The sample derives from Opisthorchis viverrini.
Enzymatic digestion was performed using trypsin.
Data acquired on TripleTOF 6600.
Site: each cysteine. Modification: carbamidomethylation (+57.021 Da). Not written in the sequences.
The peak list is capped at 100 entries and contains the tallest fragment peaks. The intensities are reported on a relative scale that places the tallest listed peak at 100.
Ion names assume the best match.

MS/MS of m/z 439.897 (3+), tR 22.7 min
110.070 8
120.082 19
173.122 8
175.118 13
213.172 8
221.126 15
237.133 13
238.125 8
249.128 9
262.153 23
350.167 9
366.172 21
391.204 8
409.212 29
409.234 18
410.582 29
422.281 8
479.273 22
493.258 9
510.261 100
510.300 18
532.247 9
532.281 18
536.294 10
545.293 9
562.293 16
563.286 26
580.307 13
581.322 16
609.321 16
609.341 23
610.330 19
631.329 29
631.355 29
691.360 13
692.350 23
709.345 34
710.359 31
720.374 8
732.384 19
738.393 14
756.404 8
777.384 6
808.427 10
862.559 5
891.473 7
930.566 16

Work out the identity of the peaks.
110.070 = imm(H) | 120.082 = imm(F) | 175.118 = y1 | 237.133 = b2 | 262.153 = y2 | 366.172 = b3 | 391.204 = y3-H2O | 409.212 = y3 | 510.261 = y4 | 532.281 = y9-H2O++ | 562.293 = b5-H2O | 563.286 = b10-H2O++ | 580.307 = b5 | 609.341 = y5 | 709.345 = b6 | 720.374 = y6-H2O | 808.427 = b7 | 891.473 = b8-H2O

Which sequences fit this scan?
HVELTEVTFSR
Estimated confidence: almost certain, 99%

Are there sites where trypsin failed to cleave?
No.

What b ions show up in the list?
b2, b3, b5, b6 and b7.

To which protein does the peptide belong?
Gelsolin-like domain-containing protein (T265_06747, A0A074ZJD6), residues 172 to 182 (shared; other genes: 1).